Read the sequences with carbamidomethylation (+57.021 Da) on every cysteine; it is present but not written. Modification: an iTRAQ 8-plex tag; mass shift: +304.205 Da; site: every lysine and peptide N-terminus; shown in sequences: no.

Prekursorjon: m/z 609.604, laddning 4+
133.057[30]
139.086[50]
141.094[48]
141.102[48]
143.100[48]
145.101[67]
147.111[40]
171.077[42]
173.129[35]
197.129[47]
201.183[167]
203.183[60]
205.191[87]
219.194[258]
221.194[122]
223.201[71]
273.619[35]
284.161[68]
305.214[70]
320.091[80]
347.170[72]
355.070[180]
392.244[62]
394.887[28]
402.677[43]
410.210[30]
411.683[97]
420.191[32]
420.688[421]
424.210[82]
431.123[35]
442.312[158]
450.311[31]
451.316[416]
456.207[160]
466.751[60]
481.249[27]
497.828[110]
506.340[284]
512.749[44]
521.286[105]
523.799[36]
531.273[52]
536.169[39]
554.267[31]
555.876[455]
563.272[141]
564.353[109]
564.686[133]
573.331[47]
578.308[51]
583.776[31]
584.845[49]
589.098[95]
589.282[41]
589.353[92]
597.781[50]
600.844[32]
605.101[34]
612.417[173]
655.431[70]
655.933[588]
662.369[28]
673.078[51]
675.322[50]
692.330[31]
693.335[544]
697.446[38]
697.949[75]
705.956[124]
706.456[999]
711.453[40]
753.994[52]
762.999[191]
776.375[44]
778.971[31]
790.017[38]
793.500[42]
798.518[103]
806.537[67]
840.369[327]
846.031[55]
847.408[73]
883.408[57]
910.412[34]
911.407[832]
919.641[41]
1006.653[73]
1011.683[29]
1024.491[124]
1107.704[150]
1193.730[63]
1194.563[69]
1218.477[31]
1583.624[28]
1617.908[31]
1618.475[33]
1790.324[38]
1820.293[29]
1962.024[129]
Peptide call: SEGDM(ox)ALTSLVQKK (99%)
Modifications: oxidation on M5; Molecular formula: C84[13C]21H183N26[15N]3O33S; Explained intensity: 56%; Bond coverage: 13 of 13; Order not fixed by the main ion series: none
Peaks accounted for:
451.316,y1
442.312,y2^2+
1011.683,y3
506.340,y3^2+
555.876,y4^2+
612.417,y5^2+
655.933,y6^2+
706.456,y7^2+
762.999,y8^2+
798.518,y9^2+
392.244,b1
521.286,b2
578.308,b3
693.335,b4
840.369,b5
911.407,b6
1024.491,b7
497.828,y3-17^2+
697.446,y7-18^2+
697.949,y7-17^2+
753.994,y8-18^2+
675.322,b4-18
776.375,b5-64
847.408,b6-64
1194.563,b9-18
883.408,a6
605.101,parent-18^4+
320.091,int. GDM(ox)
305.214,intact tag

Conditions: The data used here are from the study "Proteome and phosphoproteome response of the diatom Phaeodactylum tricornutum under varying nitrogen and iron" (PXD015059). The sample was obtained from Phaeodactylum tricornutum. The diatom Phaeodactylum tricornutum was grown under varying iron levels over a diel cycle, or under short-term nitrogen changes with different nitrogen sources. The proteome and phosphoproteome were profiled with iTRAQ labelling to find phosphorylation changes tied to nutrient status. The sample: material: cells; fraction: fraction 1. Spectrometer: LTQ Orbitrap Velos.